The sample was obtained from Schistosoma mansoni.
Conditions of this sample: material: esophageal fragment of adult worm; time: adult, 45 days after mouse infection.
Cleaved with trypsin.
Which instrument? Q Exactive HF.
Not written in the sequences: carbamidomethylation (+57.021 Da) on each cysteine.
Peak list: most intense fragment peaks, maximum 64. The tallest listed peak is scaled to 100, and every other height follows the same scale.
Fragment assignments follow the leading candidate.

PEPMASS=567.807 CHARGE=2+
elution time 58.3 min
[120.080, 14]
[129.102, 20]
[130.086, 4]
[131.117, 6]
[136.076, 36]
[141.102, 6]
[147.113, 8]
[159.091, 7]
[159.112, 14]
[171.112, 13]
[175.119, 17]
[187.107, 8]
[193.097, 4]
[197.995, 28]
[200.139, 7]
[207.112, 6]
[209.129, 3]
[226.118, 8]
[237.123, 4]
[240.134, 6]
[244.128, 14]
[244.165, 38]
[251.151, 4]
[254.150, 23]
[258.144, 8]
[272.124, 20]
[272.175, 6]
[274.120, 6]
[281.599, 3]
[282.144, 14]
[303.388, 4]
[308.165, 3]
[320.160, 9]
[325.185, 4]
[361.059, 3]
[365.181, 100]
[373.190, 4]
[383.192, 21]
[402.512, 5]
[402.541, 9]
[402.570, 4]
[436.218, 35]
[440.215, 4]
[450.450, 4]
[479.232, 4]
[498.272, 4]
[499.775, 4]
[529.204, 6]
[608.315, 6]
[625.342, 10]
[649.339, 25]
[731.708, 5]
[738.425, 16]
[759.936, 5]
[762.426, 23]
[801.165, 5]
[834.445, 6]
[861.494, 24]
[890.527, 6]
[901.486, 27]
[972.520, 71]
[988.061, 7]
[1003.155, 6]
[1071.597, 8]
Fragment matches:
649.339	y7
861.494	y9
762.426	y8
175.119	y1
120.080	F immonium
274.120	b2
373.190	b3
Match: ICVLGVGGFGR
Confidence: very likely
Also possible: -
Chemical formula: C50H83N15O13S; Calculated monoisotopic mass: 1133.6015 Da; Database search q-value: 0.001; From protein: cGMP-dependent protein kinase 1 (cGK1, E7BBH9); Residues: 725-735; Precursor neutral mass: 1133.599 Da; Residues whose order the peaks leave open: I1-C2, G5-G10
Apparently also in the isolation window: LGSVVDGVAYINNHLK [z=3] - y1 147.113, b2 171.112, b3 258.144, y5 625.342, y6 738.425, y7 901.486, y8 972.520, y9 1071.597